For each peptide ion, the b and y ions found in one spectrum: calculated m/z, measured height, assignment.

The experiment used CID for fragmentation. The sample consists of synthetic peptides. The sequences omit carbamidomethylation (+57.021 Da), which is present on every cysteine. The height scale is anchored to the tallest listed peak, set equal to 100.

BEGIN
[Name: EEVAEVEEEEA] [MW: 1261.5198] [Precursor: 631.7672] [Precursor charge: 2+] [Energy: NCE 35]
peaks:
219.0975, 3 "y2"
259.0925, 4 "b2"
348.1401, 5 "y3"
358.1609, 6 "b3"
429.1980, 11 "b4"
477.1827, 16 "y4"
558.2406, 65 "b5"
606.2253, 99 "y5"
657.3090, 100 "b6"
705.2938, 43 "y6"
786.3516, 21 "b7"
834.3364, 10 "y7"
905.3735, 8 "y8"
915.3942, 19 "b8"
1044.4368, 15 "b9"
1133.4845, 1 "y10"
1173.4794, 4 "b10"
END

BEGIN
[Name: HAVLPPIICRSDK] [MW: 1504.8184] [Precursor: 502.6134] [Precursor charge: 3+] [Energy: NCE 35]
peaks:
147.1128, 2 "y1"
175.0895, 2 "y3 2+"
209.1033, 39 "b2"
211.1315, 2 "b4 2+"
253.1401, 1 "y4 2+"
259.6579, 36 "b5 2+"
262.1397, 2 "y2"
308.1717, 35 "b3"
308.1843, 35 "b6 2+"
333.1554, 3 "y5 2+"
349.1718, 2 "y3"
364.7263, 3 "b7 2+"
389.6974, 16 "y6 2+"
421.2558, 78 "b4"
421.2683, 78 "b8 2+"
446.2395, 4 "y7 2+"
494.7658, 11 "y8 2+"
505.2729, 1 "y4"
518.3085, 24 "b5"
543.2922, 100 "y9 2+"
579.3342, 3 "b10 2+"
599.8343, 38 "y10 2+"
615.3613, 2 "b6"
622.8502, 3 "b11 2+"
649.3685, 43 "y11 2+"
665.3035, 32 "y5"
680.3637, 35 "b12 2+"
684.8870, 70 "y12 2+"
728.4454, 27 "b7"
778.3876, 43 "y6"
841.5294, 3 "b8"
891.4717, 8 "y7"
988.5244, 11 "y8"
1001.5601, 1 "b9"
1085.5771, 8 "y9"
1198.6613, 1 "y10"
END

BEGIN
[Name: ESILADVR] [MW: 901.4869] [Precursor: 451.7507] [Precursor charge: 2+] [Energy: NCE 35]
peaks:
175.1190, 8 "y1"
217.0819, 2 "b2"
274.1874, 38 "y2"
287.1714, 2 "y5 2+"
330.1660, 5 "b3"
343.7134, 11 "y6 2+"
387.2294, 1 "y7 2+"
389.2143, 100 "y3"
443.2500, 93 "b4"
460.2514, 95 "y4"
514.2871, 2 "b5"
573.3355, 37 "y5"
629.3141, 9 "b6"
686.4196, 6 "y6"
728.3825, 1 "b7"
773.4516, 1 "y7"
END